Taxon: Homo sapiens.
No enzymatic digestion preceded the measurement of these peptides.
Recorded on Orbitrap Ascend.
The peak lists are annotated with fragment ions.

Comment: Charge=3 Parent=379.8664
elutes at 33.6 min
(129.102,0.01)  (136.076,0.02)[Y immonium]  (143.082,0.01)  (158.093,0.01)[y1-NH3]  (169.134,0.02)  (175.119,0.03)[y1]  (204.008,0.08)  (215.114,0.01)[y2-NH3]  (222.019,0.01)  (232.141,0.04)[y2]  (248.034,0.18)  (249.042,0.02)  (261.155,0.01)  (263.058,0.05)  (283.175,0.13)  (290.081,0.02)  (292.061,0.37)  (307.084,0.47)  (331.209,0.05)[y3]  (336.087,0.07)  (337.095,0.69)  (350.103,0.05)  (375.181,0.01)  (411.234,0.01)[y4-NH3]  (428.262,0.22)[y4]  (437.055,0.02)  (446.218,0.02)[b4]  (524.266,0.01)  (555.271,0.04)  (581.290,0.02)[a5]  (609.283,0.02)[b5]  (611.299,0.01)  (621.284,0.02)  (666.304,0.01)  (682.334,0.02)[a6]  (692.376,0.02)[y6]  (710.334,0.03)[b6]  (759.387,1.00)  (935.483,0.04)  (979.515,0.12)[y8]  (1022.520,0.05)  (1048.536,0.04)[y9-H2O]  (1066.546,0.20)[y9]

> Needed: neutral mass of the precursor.
The neutral mass is 1136.577 Da, from (m/z − 1.00728) × 3.

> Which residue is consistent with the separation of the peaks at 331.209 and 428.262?
Observed difference: 97.053. Matching residue: proline (P). Residue mass: 97.053.

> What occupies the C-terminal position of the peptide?
R = arginine.

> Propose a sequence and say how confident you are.
  ASMRYTPVGR [0.99]